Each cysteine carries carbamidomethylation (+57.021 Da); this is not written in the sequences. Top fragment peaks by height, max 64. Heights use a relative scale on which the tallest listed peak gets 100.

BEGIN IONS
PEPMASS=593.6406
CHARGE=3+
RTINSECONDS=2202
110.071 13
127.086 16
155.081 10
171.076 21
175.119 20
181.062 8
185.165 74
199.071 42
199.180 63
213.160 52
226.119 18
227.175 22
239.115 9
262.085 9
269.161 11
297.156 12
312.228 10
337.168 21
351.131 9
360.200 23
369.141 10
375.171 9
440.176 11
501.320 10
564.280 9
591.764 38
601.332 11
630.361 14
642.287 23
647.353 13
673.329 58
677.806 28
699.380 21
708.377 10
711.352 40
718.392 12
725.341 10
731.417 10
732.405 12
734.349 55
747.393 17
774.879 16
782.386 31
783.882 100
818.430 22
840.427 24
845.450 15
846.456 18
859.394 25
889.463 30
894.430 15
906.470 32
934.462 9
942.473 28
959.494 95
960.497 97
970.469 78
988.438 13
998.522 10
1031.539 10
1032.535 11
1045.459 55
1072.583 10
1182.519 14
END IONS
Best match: VLVLATHGEGEPTDNAR (prob. 0.99)
Formula: C75H123N23O27 | Monoisotopic mass: 1777.8959 Da | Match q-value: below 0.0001 | Source protein: NADPH--hemoprotein reductase (TGME49_219630, S8G8K4) | Protein positions: 133-149 | Taxon: Toxoplasma gondii
Marked peaks: 110.07 is immonium H | 175.12 is y1 | 185.17 is a2 | 213.16 is b2 | 239.12 is internal-TH | 312.23 is b3 | 337.17 is y6 2+ | 360.20 is y3 | 591.76 is y11 2+ | 642.29 is y12 2+ | 673.33 is y6 | 677.81 is y13 2+ | 725.34 is y14-H2O 2+ | 734.35 is y14 2+ | 774.88 is y15-H2O 2+ | 783.88 is y15 2+ | 840.43 is y16 2+ | 859.39 is y8 | 988.44 is y9 | 1045.46 is y10 | 1182.52 is y11
Probable second peptide in the scan: GPAAAAAELTGEK [z=2] - 155.08 is b2 | 226.12 is b3 | 297.16 is b4 | 747.39 is y7 | 818.43 is y8 | 889.46 is y9 | 1031.54 is y11

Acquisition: The specimen is from Toxoplasma gondii ME49. The sample: strain: ME49; extract: in-gel tryptic digest. Enzymatic digestion was performed using trypsin. These spectra were measured on Orbitrap Eclipse.